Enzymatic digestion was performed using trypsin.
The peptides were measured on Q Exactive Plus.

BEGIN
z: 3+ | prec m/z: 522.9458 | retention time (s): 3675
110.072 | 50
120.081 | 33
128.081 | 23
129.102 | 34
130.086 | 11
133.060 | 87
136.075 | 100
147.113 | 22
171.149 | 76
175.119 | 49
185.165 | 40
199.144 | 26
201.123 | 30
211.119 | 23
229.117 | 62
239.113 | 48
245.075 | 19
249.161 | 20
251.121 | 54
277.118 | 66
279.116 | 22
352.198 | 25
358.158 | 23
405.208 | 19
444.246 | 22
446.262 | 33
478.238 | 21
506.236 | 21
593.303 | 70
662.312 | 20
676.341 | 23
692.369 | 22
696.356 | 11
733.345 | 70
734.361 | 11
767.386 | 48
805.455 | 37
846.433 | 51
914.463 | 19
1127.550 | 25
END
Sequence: VVQLSGHLAQETER - 99%
Mods: none
Theoretical neutral mass: 1565.8162 Da
Mass error: -0.4 ppm
Matched intensity: 30%
Bonds covered: 7 of 13
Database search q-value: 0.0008
Annotation: {"y1": 175.119, "y3": 405.208, "y5": 662.312, "y6": 733.345, "y7": 846.433, "y10": 1127.550, "b2": 199.144, "y12-NH3 2+": 676.341, "b7-H2O 2+": 352.198, "a2": 171.149, "immonium H": 110.072}